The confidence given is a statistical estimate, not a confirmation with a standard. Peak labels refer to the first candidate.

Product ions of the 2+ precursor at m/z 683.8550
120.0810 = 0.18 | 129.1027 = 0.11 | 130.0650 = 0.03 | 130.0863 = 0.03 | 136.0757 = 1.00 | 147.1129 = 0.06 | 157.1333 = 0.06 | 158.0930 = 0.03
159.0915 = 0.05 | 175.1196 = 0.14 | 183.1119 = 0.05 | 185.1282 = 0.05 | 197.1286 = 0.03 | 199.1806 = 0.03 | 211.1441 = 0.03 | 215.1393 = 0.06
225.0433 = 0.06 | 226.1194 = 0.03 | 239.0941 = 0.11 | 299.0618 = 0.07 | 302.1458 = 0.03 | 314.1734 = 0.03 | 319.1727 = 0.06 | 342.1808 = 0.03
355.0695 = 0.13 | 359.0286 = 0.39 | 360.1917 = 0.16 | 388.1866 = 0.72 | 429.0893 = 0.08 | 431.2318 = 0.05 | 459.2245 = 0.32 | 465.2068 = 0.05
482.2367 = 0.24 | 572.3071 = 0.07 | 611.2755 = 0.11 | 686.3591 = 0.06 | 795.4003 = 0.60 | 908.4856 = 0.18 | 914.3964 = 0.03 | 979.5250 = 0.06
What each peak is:
immonium Y 136.0757
int. AI-CO 157.1333
y(1)-NH3 158.0930
y(1) 175.1196
int. AI 185.1282
a(2) 197.1286
y(3)-NH3 302.1458
int. IAE 314.1734
y(3) 319.1727
a(3) 360.1917
b(3) 388.1866
a(4) 431.2318
b(4) 459.2245
y(4)-NH3 465.2068
y(4) 482.2367
b(5) 572.3071
y(5) 611.2755
y(7) 795.4003
y(8) 908.4856
y(9) 979.5250
Candidate peptides:
* [Gln->pyro-Glu]-QLYAIIAEYGSR	0.99
Molecular formula: C63H95N15O19
Theoretical neutral mass: 1365.6929 Da
Precursor mass error: +1.9 ppm

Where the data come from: Sample species: Homo sapiens. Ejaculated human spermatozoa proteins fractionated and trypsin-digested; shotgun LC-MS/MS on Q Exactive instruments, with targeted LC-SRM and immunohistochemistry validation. Conditions of this sample: material: ejaculated spermatozoa. Digested with trypsin. Peptide fragmentation: HCD.